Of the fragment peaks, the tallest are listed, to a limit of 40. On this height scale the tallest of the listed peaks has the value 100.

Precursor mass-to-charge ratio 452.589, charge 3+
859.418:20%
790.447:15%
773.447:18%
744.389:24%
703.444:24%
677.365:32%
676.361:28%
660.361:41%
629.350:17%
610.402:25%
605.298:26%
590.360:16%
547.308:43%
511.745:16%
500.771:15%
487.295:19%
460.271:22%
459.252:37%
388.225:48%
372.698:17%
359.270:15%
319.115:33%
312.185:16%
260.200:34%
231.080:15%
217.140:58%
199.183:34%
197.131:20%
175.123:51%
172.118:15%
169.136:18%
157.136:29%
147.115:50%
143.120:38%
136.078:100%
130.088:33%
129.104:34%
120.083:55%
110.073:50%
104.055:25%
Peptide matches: {"LELHGTAFVGPSK": 0.90}
Molecular formula: C62H98N16O18; Share of listed intensity explained: 22%; Bonds covered: 4 of 12; Residues whose order the peaks leave open: L1-L3, H4-F8, G10-S12
Peak identities:
147.12 y1
388.23 y4
487.30 y5
500.77 y10^2
130.09 y1-17
110.07 H immonium
120.08 F immonium

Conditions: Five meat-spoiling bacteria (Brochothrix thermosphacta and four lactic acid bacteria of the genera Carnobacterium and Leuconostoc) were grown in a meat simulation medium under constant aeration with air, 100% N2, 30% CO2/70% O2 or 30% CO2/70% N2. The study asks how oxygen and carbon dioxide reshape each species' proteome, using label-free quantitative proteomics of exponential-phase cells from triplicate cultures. Conditions of this sample: material: bacterial cells; medium: meat simulation medium; time: exponential growth phase. enzyme=trypsin. Mass spectrometer: Q Exactive HF-X. Fragmentation method: HCD.